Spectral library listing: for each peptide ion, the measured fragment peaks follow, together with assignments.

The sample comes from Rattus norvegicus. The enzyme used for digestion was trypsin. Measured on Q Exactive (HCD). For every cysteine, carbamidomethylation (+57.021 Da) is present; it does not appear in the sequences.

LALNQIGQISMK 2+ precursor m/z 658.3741
143.118=9|147.113=31 "y1"
157.133=43 "a2"|159.092=14
169.098=10|175.119=51
183.114=10|185.129=45 "b2"
185.165=12|187.143=10
199.181=13|201.123=25
215.139=15|227.103=10
228.134=25|229.119=12
235.144=100|243.108=10
244.166=15|263.139=29
272.170=10|300.801=21
356.191=14 "internal LNQ"|365.187=16 "y3"
392.184=11|453.205=14
478.271=14 "y4"|552.276=21
663.349=53 "y6"|665.356=19
677.366=10|776.434=34 "y7"
779.401=25|887.472=14 "y8-NH3"
904.494=15 "y8"|926.476=41
1018.531=33 "y9"|1019.510=11
1055.514=82|1154.588=12
Chance of being right: 99%

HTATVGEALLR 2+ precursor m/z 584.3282
141.102=23|143.117=12
147.076=53|147.113=40
166.098=13|167.094=13
173.092=14|175.119=44 "y1"
185.165=15|193.097=100
195.088=22|201.124=29
213.087=12|220.109=12
221.093=14|226.119=14
235.119=23|237.134=14
239.114=63 "b2"|261.158=17
288.146=13|288.202=12 "y2"
566.306=29|575.321=15 "precursor-H2O++"
626.317=12|649.271=12
650.269=16|658.386=26 "y6"
803.362=19|858.507=15 "y8"
870.385=11|903.376=24
921.390=21|929.546=54 "y9"
946.441=25|992.461=15
1002.445=35|1020.459=31
1030.581=41 "y10"|1040.569=13
Chance of being right: 99%

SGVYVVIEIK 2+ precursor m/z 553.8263
145.061=26 "b2"|147.113=72 "y1"
157.134=26|175.119=43
183.150=30|191.118=100
199.108=38|201.124=23
211.145=28|213.161=25
215.140=24|219.114=39
227.067=25|233.165=27
235.145=45|243.134=38
244.130=75 "b3"|244.165=33
246.182=28|251.102=88
258.145=29|260.197=57 "y2"
263.140=46|279.098=48
282.145=23|312.156=26
362.208=25 "internal VYV"|371.231=25 "y3-H2O"
458.261=26|502.324=31 "y4"
601.390=59 "y5"|643.344=27
700.464=50 "y6"|756.414=29
773.397=24|774.406=31
796.486=22|836.443=24
863.520=84 "y7"|887.485=41
Chance of being right: 99%

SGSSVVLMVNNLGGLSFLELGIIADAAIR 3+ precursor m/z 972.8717
175.119=14 "y1"|233.165=6 "internal FL-CO"
243.134=7 "internal LE"|261.159=6 "internal FL"
288.205=8 "y2"|300.779=6
300.820=5|348.191=6 "internal LSF"
359.242=7 "y3"|372.189=5
382.172=7|390.201=6 "a5"
400.183=16 "b5-H2O"|418.195=13 "b5"
430.277=24 "y4"|499.251=13 "b6-H2O"
517.261=14 "b6"|545.304=24 "y5"
594.324=6|612.335=9 "b7-H2O"
616.341=39 "y6"|630.348=13 "b7"
729.425=56 "y7"|743.374=9 "b8-H2O"
761.387=16 "b8"|762.399=6
842.516=27 "y8"|843.509=6
860.453=7 "b9"|899.529=100 "y9"
1012.612=31 "y10"|1141.652=29 "y11"
1188.603=6|1201.608=7
1202.631=6|1254.743=13 "y12"
1401.811=6 "y13"|1488.842=13 "y14"
1497.765=6 "b16-H2O"|1715.951=6 "y17"
Chance of being right: 99%